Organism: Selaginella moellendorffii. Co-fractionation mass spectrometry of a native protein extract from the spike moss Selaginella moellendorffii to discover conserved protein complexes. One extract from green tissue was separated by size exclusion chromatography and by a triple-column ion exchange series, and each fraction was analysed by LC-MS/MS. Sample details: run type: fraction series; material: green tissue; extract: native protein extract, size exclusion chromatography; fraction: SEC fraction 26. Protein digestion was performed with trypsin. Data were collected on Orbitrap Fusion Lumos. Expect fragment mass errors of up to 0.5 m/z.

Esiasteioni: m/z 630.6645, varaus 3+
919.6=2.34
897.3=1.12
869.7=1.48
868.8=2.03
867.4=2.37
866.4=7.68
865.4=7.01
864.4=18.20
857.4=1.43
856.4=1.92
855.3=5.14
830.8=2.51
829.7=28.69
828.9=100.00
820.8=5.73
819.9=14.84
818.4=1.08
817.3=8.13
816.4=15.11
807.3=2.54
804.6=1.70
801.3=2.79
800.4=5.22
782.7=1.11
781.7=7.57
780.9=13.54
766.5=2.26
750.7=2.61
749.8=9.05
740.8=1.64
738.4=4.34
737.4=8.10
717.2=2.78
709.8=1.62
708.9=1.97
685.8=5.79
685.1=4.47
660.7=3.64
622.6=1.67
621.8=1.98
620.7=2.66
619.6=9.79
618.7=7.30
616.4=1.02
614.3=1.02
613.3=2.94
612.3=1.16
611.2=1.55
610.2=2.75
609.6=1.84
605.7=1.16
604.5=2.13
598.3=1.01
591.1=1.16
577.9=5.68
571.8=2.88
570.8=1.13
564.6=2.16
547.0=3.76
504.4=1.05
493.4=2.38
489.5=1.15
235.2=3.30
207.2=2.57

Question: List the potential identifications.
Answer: YAGTEIQFNGADHILLK, probability 0.99

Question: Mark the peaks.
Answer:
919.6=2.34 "?"
897.3=1.12 "?"
869.7=1.48 "?"
868.8=2.03 "?"
867.4=2.37 "y8 isotope"
866.4=7.68 "y8"
865.4=7.01 "?"
864.4=18.20 "y16++"
857.4=1.43 "?"
856.4=1.92 "?"
855.3=5.14 "?"
830.8=2.51 "?"
829.7=28.69 "?"
828.9=100.00 "y15++"
820.8=5.73 "?"
819.9=14.84 "y15-NH3++ or y15-H2O++"
818.4=1.08 "?"
817.3=8.13 "?"
816.4=15.11 "?"
807.3=2.54 "?"
804.6=1.70 "?"
801.3=2.79 "?"
800.4=5.22 "?"
782.7=1.11 "?"
781.7=7.57 "?"
780.9=13.54 "?"
766.5=2.26 "?"
750.7=2.61 "?"
749.8=9.05 "y13++"
740.8=1.64 "?"
738.4=4.34 "?"
737.4=8.10 "?"
717.2=2.78 "?"
709.8=1.62 "?"
708.9=1.97 "?"
685.8=5.79 "?"
685.1=4.47 "y12++"
660.7=3.64 "?"
622.6=1.67 "?"
621.8=1.98 "?"
620.7=2.66 "?"
619.6=9.79 "y11-H2O++ or y11-NH3++"
618.7=7.30 "?"
616.4=1.02 "?"
614.3=1.02 "?"
613.3=2.94 "?"
612.3=1.16 "?"
611.2=1.55 "?"
610.2=2.75 "?"
609.6=1.84 "?"
605.7=1.16 "?"
604.5=2.13 "?"
598.3=1.01 "?"
591.1=1.16 "?"
577.9=5.68 "?"
571.8=2.88 "?"
570.8=1.13 "?"
564.6=2.16 "?"
547.0=3.76 "?"
504.4=1.05 "?"
493.4=2.38 "?"
489.5=1.15 "?"
235.2=3.30 "b2"
207.2=2.57 "a2"